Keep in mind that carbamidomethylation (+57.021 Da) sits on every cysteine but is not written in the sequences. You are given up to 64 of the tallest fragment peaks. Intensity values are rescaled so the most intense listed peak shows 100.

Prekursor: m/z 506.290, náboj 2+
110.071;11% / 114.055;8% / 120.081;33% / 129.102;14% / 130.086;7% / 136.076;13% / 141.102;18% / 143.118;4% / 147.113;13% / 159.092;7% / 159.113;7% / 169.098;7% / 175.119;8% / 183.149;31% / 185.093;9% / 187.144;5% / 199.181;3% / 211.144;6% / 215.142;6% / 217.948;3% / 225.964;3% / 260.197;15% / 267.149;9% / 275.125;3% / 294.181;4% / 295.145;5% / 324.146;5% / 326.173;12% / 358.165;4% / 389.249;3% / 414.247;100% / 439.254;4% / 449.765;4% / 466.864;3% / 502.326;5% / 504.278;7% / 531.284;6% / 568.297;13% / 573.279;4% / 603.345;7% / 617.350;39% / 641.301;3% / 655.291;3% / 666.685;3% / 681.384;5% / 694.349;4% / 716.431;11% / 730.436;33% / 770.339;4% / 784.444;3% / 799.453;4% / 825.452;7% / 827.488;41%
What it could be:
- (ac)-AAPIDLELK, high, 99%
Modifications: acetylation on the N-terminus | Molecular formula: C46H78N10O15 | Calculated monoisotopic mass: 1010.5648 Da | Matched intensity: 65% | Backbone bonds with an ion: 7 of 8 | Order taken from the database: L6-E7
Interpreted peaks: b1 (114.055) | y1-H2O (129.102) | y1-NH3 (130.086) | int AP-CO (141.102) | y1 (147.113) | int AP (169.098) | int PI-CO (183.149) | b2 (185.093) | int PI (211.144) | y2 (260.197) | int PID (326.173) | y7++ (414.247) | int PIDL (439.254) | y8++ (449.765) | y4 (502.326) | int PIDLE (568.297) | y5 (617.350) | int PIDLEL (681.384) | y6 (730.436) | y7 (827.488)

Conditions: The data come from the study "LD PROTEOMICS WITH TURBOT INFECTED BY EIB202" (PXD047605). Derived from Scophthalmus maximus. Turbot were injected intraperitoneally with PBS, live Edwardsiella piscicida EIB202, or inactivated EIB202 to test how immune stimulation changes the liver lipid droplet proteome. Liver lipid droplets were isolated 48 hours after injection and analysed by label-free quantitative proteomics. Experimental condition: material: liver lipid droplets; time: 48 hours post-injection; treatment: PBS injection (control). Digestion protease: trypsin. These are HCD spectra acquired on Q Exactive HF.